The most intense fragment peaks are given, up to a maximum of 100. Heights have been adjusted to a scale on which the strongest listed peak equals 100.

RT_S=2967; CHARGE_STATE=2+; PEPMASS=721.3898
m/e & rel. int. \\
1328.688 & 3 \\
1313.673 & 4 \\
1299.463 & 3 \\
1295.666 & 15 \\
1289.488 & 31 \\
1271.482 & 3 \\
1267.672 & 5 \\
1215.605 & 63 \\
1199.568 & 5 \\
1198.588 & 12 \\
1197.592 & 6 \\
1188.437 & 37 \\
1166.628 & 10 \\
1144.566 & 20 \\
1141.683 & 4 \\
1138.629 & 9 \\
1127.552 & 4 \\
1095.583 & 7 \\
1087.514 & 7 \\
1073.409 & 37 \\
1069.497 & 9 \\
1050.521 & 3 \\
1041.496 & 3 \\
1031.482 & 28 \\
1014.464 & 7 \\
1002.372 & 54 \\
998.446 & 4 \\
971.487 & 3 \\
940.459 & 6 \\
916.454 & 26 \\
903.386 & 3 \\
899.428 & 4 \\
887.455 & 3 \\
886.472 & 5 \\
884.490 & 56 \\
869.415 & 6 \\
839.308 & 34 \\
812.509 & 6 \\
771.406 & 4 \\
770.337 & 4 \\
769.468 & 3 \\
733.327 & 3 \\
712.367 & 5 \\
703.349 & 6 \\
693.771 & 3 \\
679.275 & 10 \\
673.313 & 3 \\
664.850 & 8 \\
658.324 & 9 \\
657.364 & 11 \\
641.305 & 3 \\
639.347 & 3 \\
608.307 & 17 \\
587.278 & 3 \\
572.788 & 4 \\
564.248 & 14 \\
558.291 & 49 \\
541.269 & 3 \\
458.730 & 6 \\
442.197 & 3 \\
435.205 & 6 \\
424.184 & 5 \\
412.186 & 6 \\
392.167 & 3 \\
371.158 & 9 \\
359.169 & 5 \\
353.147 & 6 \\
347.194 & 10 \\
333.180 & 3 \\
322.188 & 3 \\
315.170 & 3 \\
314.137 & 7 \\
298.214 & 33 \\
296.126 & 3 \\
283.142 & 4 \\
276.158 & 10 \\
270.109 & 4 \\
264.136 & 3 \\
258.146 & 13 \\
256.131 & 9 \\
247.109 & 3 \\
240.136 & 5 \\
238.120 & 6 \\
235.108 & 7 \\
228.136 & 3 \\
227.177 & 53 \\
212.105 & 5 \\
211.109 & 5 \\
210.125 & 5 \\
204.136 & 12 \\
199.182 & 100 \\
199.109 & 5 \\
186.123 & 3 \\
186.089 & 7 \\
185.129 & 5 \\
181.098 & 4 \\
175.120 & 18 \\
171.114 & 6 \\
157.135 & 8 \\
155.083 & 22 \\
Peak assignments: y2 +EK (276.158), y3 +A (347.194), y5 +PN (558.291), y6 +D (673.313), y8 +SR (916.454), y8(2+) (458.730), y9 +D (1031.482), y10 +I (1144.566), y10(2+) (572.788), y11 +A (1215.605), y11(2+) (608.307), y12 +I (1328.688), y12(2+) (664.850), b2 +LI (227.177), b3 +A (298.214), b7 (769.468), b8 +D (884.490), b10 +PN (1095.583), b11 +A (1166.628), b12 +E (1295.666), y2-18 (258.146), y5-17 (541.269), y8-17 (899.428), y9-17 (1014.464), y11-18 (1197.592), y11-17 (1198.588), a2 (199.182), a11 (1138.629), a12 (1267.672), int. IA-28 (157.135), int. IA (185.129), int. NA (186.089), int. PN (212.105), int. PNA (283.142), int. DSR (359.169), int. PNAE (412.186)
Best candidate: LIAIDSRDPNAEK, 98%
Mods: none
Chemical formula: C61H104N18O22
Calculated monoisotopic mass: 1440.7573 Da
Error: +5.4 ppm
Explained intensity: 54%
Cleavages seen: 10 of 12
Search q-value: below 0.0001
Likely interfering peptide: GPTDAYC[+57.0215]DEMER/2 at m/z 722.28, with b2 (155.083), y1 (175.120), b3 (256.131), b4 (371.158), y3 (435.205), b5 (442.197), y4 (564.248), y5 (679.275), y6 (839.308), y7 (1002.372), y8 (1073.409), y9 (1188.437), y10 (1289.488)

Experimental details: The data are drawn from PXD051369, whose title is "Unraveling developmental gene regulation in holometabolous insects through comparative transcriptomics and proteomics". The biological material was derived from Bombyx mori. Sample conditions: material: whole animal; time: egg, freshly laid (white); stage: egg. The proteins had been digested by trypsin. MS2 spectra: HCD, acquired on Orbitrap Exploris 480.